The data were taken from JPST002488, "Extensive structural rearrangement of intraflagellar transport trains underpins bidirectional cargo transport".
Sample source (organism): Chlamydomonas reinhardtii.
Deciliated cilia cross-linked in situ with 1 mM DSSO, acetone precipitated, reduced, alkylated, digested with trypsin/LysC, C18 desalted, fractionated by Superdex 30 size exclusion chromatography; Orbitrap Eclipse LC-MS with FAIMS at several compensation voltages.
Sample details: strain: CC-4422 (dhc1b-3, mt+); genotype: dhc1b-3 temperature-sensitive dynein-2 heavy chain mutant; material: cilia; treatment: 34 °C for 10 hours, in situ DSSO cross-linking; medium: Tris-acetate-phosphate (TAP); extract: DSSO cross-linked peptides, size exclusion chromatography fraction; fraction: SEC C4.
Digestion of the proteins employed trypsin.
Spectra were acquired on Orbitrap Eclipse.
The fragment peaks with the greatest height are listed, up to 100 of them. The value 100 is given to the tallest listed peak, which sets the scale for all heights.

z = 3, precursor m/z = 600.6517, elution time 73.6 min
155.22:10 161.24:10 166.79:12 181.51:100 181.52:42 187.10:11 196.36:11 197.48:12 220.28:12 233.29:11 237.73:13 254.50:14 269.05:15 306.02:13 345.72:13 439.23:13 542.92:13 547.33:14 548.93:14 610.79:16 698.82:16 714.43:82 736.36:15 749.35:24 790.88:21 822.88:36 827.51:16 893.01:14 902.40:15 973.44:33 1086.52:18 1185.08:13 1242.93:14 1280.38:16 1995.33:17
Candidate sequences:
#1 GAGSVGAAAMEAILGQQLR	low
Observed mass: 1798.933 Da
Assignments:
m/z 714.43: y6
m/z 827.51: y7
m/z 902.40: b11
m/z 973.44: b12
m/z 1086.52: b13